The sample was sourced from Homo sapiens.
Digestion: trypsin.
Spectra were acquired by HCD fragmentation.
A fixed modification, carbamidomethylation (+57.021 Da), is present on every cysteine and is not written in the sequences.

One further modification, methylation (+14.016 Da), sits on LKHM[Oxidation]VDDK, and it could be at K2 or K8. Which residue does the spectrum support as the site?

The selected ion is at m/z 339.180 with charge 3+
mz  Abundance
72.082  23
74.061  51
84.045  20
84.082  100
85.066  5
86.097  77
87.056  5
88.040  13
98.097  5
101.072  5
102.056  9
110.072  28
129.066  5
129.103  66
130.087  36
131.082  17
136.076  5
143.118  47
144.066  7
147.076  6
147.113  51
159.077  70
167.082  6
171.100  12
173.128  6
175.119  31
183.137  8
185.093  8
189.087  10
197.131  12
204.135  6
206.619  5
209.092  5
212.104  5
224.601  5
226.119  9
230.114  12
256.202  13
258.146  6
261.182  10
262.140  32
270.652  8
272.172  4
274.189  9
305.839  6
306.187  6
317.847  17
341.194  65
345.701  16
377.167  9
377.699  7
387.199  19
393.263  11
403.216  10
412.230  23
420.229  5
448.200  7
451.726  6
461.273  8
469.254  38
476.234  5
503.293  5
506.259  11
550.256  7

The ion evidence from y1^2 at 74.061, y1 at 147.113 and y2 at 262.140 matches a modified K2 and not a modification on K8. Modified at K2: LK[Methyl]HM[Oxidation]VDDK.

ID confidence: 0.90
Fragment assignments:
m/z 72.082: immonium V
m/z 74.061: y1^2
m/z 84.082: immonium K-NH3
m/z 86.097: immonium L/I
m/z 88.040: immonium D
m/z 110.072: immonium H
m/z 129.103: y1-H2O
m/z 130.087: y1-NH3
m/z 147.113: y1
m/z 189.087: y3^2
m/z 197.131: b3^2
m/z 256.202: b2
m/z 262.140: y2
m/z 270.652: b4^2
m/z 317.847: prec-CH4SO^3
m/z 377.167: y3
m/z 377.699: b6^2
m/z 393.263: b3
m/z 451.726: y7^2
m/z 476.234: y4